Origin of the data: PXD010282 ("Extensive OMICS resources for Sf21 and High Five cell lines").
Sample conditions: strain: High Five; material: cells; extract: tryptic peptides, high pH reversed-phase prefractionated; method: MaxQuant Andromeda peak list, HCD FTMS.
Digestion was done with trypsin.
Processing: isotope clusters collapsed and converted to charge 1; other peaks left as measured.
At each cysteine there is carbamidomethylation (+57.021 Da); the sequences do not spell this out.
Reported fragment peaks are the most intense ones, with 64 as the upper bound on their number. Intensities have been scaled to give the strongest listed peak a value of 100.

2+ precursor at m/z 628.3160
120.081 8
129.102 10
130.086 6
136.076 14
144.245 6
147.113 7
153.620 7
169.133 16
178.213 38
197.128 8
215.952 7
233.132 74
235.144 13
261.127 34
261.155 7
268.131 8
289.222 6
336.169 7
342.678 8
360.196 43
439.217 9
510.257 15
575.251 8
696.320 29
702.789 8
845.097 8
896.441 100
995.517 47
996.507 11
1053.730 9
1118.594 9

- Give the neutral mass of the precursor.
  1254.617 Da, where the mass equals 2 times (m/z − 1.00728).

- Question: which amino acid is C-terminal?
  Lysine, i.e. K.

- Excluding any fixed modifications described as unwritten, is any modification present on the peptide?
  Yes. To report: oxidation on M1.

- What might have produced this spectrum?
  M(+15.99)LVSLGEAYEK
Confidence: secure
Competing matches: none

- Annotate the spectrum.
  896.441 is y8; 233.132 is a2; 360.196 is b3; 261.127 is b2; 696.320 is y6; 510.257 is y4; 136.076 is imm Y; 129.102 is y1-H2O; 439.217 is y3; 197.128 is b2-CH4SO; 147.113 is y1; 130.086 is y1-NH3

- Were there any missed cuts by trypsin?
  None.

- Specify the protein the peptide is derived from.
  Cell division cycle protein 23 homolog (LOC118273614, A0A9R0DB09, Spodoptera frugiperda), residues 425 to 435; it is shared, with other genes numbering 2.

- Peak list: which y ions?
  y1, y3, y4, y6 and y8.